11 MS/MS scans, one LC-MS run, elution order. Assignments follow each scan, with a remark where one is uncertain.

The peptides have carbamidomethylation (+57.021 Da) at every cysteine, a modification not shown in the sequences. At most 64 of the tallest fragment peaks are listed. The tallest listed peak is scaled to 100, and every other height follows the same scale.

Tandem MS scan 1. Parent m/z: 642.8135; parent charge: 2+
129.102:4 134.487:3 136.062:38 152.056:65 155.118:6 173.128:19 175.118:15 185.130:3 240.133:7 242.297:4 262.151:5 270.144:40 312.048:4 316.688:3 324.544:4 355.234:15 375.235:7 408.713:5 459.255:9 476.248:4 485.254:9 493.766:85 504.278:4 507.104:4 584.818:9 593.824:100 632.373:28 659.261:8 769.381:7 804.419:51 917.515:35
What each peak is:
m/z 175.118: y1
m/z 262.151: y2
m/z 375.235: y3
m/z 504.278: y4
m/z 632.373: y5
m/z 316.688: y5^2
m/z 804.419: y7
m/z 459.255: y8^2
m/z 493.766: y9-98^2
m/z 270.144: b3-98
m/z 173.128: a2
m/z 593.824: precursor-98^2
Peptide: SLS[+79.9663]LGDKEISR
Probability correct: 95%
Could also be: none found
Error: +0.2 ppm | Source protein: Synergin gamma (SYNRG, Q9UMZ2)

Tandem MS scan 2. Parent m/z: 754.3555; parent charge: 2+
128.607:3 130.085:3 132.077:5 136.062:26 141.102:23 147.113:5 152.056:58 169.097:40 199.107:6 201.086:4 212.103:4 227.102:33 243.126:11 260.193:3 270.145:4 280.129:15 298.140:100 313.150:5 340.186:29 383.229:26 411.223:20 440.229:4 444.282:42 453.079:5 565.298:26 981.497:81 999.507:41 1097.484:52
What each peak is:
m/z 147.113: y1
m/z 260.193: y2
m/z 444.282: y4
m/z 1097.484: y10
m/z 169.097: b2
m/z 298.140: b3
m/z 411.223: b4
m/z 130.085: y1-17
m/z 999.507: y10-98
m/z 280.129: b3-18
m/z 141.102: a2
m/z 270.145: a3
m/z 383.229: a4
m/z 199.107: PE-28 internal
m/z 212.103: PN internal
m/z 227.102: PE internal
m/z 313.150: PNT internal
m/z 340.186: PEL internal
Peptide: APELPNTSSS[+79.9663]PSLK
Probability correct: 45%
Could also be: APELPNTS[+79.9663]SSPSLK [20%]; APELPNTSS[+79.9663]SPSLK [15%]; APELPNT[+79.9663]SSSPSLK [10%]
Source protein: Transcription factor SOX-13 (SOX13, Q9UN79)

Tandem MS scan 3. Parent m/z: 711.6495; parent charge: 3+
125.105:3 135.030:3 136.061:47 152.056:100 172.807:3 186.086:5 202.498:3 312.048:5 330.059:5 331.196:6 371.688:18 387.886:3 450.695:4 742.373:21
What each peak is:
m/z 331.196: y3
m/z 742.373: y8
m/z 371.688: y8^2
m/z 186.086: b2
Peptide: ANLACS[+79.9663]PLGGGEPSPGAGEPSK
Probability correct: 30%
Could also be: ANLACSPLGGGEPS[+79.9663]PGAGEPSK [25%]; another sequence or form [45%]

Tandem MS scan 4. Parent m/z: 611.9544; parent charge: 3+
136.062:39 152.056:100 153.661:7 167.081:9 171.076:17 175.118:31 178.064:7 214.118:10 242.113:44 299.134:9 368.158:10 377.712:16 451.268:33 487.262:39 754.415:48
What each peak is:
m/z 175.118: y1
m/z 487.262: y5
m/z 754.415: y8
m/z 377.712: y8^2
m/z 171.076: b2
m/z 242.113: b3
m/z 299.134: b4
m/z 368.158: b5-18
m/z 214.118: a3
Peptide: [+42.0106]-AGAGSAAVSGAGT[+79.9663]PVAGPTGR
Probability correct: 40%
Could also be: [+42.0106]-AGAGSAAVS[+79.9663]GAGTPVAGPTGR [30%]; [+42.0106]-AGAGS[+79.9663]AAVSGAGTPVAGPTGR [20%]
Source protein: SNARE-associated protein Snapin (SNAPIN, O95295)

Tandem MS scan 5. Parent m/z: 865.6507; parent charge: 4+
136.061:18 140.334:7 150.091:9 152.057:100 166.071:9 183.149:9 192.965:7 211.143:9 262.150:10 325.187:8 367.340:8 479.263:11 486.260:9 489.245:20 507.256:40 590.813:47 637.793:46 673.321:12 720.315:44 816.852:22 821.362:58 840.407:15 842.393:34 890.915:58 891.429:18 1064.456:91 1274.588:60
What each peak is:
m/z 262.150: y2
m/z 720.315: y6
m/z 821.362: y7
m/z 1064.456: y9
m/z 1274.588: y11
m/z 637.793: y11^2
m/z 842.393: y15^2
m/z 890.915: y16^2
m/z 840.407: b9-18
m/z 183.149: PL-28 internal
m/z 211.143: PL internal
m/z 325.187: PLN internal
m/z 507.256: PPPSQ internal
Peptide: APVSSTESVIQSNT[+79.9663]PTPPPSQPLNETAEEESR
Probability correct: 15%
Could also be: APVS[+79.9663]STESVIQSNTPTPPPSQPLNETAEEESR [10%]; APVSS[+79.9663]TESVIQSNTPTPPPSQPLNETAEEESR [10%]; APVSSTES[+79.9663]VIQSNTPTPPPSQPLNETAEEESR [10%]; another sequence or form [55%]

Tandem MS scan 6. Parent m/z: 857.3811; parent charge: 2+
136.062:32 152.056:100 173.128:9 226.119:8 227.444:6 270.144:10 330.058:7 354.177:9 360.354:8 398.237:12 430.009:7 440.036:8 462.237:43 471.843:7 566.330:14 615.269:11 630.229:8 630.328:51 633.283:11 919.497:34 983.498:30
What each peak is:
m/z 462.237: y4
m/z 630.328: y6
m/z 983.498: y9
m/z 398.237: y4-64
m/z 566.330: y6-64
m/z 919.497: y9-64
m/z 270.144: b3-18
m/z 633.283: b6-98
m/z 173.128: a2
m/z 354.177: PQQ internal
Peptide: SLSFS[+79.9663]EPQQPAPAM[+15.9949]K
Probability correct: 25%
Could also be: S[+79.9663]LSFSEPQQPAPAM[+15.9949]K [20%]; SLS[+79.9663]FSEPQQPAPAM[+15.9949]K [15%]; another sequence or form [40%]

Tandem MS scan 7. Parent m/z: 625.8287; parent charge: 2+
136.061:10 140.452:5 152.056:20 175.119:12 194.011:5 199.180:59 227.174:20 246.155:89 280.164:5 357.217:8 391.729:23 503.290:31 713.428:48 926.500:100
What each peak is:
m/z 175.119: y1
m/z 246.155: y2
m/z 503.290: y5
m/z 713.428: y7
m/z 357.217: y7^2
m/z 227.174: b2
m/z 391.729: y8-98^2
m/z 926.500: y10-98
m/z 199.180: a2
Peptide: IISGS[+79.9663]PLGSLAR
Probability correct: 90%
Could also be: IIS[+79.9663]GSPLGSLAR [10%]
Error: -0.2 ppm | Source protein: Caspase recruitment domain-containing protein 11 (CARD11, Q9BXL7)

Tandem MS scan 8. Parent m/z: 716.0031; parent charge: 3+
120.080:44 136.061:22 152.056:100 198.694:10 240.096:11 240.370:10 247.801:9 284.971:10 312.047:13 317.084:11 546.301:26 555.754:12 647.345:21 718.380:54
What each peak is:
m/z 546.301: y5
m/z 647.345: y6
m/z 718.380: y7
m/z 120.080: Imm-F
Peptide: ATSEIFHSQS[+79.9663]FLATGSNLR
Probability correct: 20%
Could also be: ATS[+79.9663]EIFHSQSFLATGSNLR [15%]; ATSEIFHS[+79.9663]QSFLATGSNLR [15%]; AT[+79.9663]SEIFHSQSFLATGSNLR [10%]; another sequence or form [40%]

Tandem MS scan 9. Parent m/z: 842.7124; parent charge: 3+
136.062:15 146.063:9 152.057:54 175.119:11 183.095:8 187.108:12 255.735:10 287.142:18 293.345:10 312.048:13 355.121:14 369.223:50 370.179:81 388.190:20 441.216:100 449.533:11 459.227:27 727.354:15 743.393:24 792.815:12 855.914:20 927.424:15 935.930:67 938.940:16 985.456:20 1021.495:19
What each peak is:
m/z 175.119: y1
m/z 369.223: y3
m/z 287.142: b2
m/z 388.190: b3
m/z 459.227: b4
m/z 743.393: y7-98
m/z 727.354: y14-98^2
m/z 855.914: y17-98^2
m/z 935.930: y18-98^2
m/z 370.179: b3-18
m/z 441.216: b4-18
m/z 146.063: a1
Peptide: [+42.0106]-MLTAVCGSLGSQHTEAPHAS[+79.9663]PPR
Probability correct: 90%
Could also be: none found
Error: -1.5 ppm | Source protein: Transcription factor Sp6 (SP6, Q3SY56)

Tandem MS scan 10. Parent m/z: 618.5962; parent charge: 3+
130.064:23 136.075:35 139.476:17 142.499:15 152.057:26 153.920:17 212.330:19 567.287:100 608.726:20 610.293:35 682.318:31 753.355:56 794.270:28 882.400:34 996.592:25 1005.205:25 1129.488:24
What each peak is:
m/z 567.287: y5
m/z 682.318: y6
m/z 753.355: y7
m/z 882.400: y8
m/z 1129.488: y10-17
m/z 610.293: b6-98
m/z 136.075: Imm-Y
Peptide: S[+79.9663]WASPVYTEADGTFSR
Probability correct: 45%
Could also be: SWAS[+79.9663]PVYTEADGTFSR [40%]; another sequence or form [15%]
Source protein: Isoform 3 of LIM domain only protein 7 (LMO7, Q8WWI1-3)

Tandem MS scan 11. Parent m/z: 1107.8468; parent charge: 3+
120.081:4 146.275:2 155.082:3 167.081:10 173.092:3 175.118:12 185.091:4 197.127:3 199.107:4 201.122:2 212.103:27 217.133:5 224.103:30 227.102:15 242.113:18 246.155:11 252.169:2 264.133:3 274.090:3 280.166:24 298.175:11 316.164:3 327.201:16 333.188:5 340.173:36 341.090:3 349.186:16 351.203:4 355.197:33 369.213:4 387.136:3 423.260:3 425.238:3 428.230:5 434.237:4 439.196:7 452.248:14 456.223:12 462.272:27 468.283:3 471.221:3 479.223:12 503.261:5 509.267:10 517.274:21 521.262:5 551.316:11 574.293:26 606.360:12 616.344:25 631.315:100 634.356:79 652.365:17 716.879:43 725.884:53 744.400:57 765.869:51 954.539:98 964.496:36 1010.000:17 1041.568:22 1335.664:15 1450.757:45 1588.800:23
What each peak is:
m/z 175.118: y1
m/z 246.155: y2
m/z 333.188: y3
m/z 517.274: y5
m/z 574.293: y6
m/z 631.315: y7
m/z 316.164: y7^2
m/z 744.400: y8
m/z 954.539: y10
m/z 1041.568: y11
m/z 1450.757: y15
m/z 725.884: y15^2
m/z 173.092: b2
m/z 716.879: y15-18^2
m/z 1010.000: y20-98^2
m/z 155.082: b2-18
m/z 242.113: b3-98
m/z 355.197: b4-98
m/z 452.248: b5-98
m/z 652.365: b7-98
m/z 167.081: PS-18 internal
m/z 185.091: PS internal
m/z 199.107: PE-28 internal
m/z 201.122: SI internal
m/z 212.103: PN internal
m/z 227.102: PE internal
m/z 280.166: LPS-18 internal
m/z 298.175: LPS internal
m/z 456.223: PNPF internal
m/z 471.221: PFPE internal
m/z 120.081: Imm-F
Peptide: ATS[+79.9663]LPSIPNPFPELCS[+79.9663]PPSQSPILGGPSSAR
Probability correct: 55%
Could also be: ATSLPS[+79.9663]IPNPFPELCS[+79.9663]PPSQSPILGGPSSAR [15%]; ATS[+79.9663]LPSIPNPFPELCSPPS[+79.9663]QSPILGGPSSAR [15%]
Source protein: Growth factor receptor-bound protein 7 (GRB7, Q14451)

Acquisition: Origin (species): Homo sapiens. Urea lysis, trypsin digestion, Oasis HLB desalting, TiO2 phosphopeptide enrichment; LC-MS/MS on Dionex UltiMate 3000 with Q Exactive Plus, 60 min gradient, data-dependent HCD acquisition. Conditions of this sample: material: cancer cell line. The digesting enzyme was trypsin. Which instrument? Q Exactive Plus.